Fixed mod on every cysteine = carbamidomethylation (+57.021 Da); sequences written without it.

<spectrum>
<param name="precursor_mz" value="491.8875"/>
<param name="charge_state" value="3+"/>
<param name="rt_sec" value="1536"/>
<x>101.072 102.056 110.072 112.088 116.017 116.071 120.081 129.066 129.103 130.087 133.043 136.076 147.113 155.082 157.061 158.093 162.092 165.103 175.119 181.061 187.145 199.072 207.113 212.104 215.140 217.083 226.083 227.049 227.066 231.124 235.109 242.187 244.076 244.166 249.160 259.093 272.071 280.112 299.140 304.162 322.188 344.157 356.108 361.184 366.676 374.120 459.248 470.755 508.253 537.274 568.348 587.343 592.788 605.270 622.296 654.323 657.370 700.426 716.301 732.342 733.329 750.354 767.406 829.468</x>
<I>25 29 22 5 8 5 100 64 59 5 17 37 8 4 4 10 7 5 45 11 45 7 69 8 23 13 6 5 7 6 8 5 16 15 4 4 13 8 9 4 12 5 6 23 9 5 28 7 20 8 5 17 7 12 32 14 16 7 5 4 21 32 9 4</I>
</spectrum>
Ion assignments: 175.119 [y1 +R], 322.188 [y2 +F], 459.248 [y3 +H], 587.343 [y4 +K], 700.426 [y5 +L], 829.468 [y6 +E], 537.274 [y8^2 +DE], 272.071 [b2 +[Gln->pyro-Glu]-QC], 158.093 [y1-NH3], 470.755 [y7-H2O^2], 592.788 [y9-H2O^2], 244.076 [a2], 356.108 [internal EDE-H2O], 374.120 [internal EDE], 101.072 [imm Q], 102.056 [imm E], 110.072 [imm H], 112.088 [imm R-NH3], 120.081 [imm F], 133.043 [imm C(cam)]
Possible sequences:
  [Gln->pyro-Glu]-QCEDEELKHFR	very high, 99%
Formula: C62H92N18O22S
Bond coverage: 8 of 10
Precursor neutral mass: 1472.641 Da
Likely interfering peptide: LKCSSFQNFGER, 3+, precursor 491.57. Ions: 242.187 [b2], 304.162 [y2], 361.184 [y3], 508.253 [y4], 622.296 [y5], 750.354 [y6]

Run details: Sample species: Equus caballus. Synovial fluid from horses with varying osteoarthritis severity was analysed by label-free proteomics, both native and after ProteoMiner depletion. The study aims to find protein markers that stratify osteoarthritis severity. Recorded for this sample: material: synovial fluid; extract: native (no depletion). The protein sample was treated with trypsin for digestion. Analysis was carried out on Q Exactive.